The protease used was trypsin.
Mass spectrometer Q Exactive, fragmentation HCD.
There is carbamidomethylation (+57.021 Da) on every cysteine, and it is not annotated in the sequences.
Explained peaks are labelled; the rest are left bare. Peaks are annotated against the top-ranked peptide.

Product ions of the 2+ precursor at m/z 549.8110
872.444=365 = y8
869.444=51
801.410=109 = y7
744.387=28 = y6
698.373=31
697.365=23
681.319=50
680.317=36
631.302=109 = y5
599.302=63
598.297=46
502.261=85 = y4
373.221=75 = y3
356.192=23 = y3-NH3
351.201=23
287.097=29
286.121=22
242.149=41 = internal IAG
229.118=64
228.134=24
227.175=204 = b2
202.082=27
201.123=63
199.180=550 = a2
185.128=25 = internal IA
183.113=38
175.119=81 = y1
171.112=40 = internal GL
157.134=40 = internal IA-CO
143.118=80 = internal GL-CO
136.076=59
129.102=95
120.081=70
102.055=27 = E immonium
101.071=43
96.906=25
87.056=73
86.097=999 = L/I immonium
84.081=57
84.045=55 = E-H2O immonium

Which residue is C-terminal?
R = arginine.

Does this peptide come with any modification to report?
Nope.

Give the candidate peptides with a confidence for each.
LIAGLEEPTR
Chance of being right: 99%

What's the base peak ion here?
m/z 86.097 = L/I immonium; the immonium ion of leucine or isoleucine.

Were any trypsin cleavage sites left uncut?
Zero.

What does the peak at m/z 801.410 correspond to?
The peak at m/z 801.410 is assigned to y7, which represents the last 7 residues (GLEEPTR), charge 1+.